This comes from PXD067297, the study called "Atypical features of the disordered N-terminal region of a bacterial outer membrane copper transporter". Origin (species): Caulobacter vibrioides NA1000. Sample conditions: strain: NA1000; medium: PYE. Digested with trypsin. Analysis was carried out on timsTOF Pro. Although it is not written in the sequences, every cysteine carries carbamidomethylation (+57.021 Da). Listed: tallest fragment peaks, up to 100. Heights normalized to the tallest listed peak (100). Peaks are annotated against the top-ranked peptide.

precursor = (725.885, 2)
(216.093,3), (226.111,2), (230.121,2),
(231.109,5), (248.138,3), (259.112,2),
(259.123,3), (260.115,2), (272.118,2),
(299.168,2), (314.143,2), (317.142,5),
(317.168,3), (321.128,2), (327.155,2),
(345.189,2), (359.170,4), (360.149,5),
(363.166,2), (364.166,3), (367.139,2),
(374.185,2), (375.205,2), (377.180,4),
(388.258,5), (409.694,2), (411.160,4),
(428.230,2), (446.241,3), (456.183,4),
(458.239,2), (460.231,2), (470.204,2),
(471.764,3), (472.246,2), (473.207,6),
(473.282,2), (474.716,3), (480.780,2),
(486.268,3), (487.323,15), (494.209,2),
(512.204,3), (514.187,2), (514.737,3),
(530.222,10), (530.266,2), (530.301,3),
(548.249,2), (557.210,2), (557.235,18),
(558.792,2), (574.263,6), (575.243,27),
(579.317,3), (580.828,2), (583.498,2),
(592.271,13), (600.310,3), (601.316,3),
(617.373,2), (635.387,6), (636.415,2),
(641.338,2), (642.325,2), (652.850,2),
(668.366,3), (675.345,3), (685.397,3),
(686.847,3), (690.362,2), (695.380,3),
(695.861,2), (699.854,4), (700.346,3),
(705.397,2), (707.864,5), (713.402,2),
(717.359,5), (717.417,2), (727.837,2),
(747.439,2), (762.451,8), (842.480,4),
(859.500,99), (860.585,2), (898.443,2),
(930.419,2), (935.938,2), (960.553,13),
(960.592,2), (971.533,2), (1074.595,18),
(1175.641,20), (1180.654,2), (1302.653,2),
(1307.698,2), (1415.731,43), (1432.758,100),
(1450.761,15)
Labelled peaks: a2 248.14, b3-H2O 359.17, internal FTN 363.17, internal FVQ 375.21, b3 377.18, y3 388.26, internal AFVQ 446.24, y9++ 480.78, y4 487.32, b5-H2O 574.26, b5-NH3 575.24, y11-H2O++ 579.32, b5 592.27, internal PGAFVQ 600.31, y5-NH3 617.37, y12-H2O++ 652.85, y7 762.45, y8-NH3 842.48, y8 859.50, y9 960.55, y10 1074.60, y11 1175.64, precursor 1450.76
Best match: QFTNTPGAFVQLK
Posterior probability: 99%
Next best: none
Intensity explained: 44%; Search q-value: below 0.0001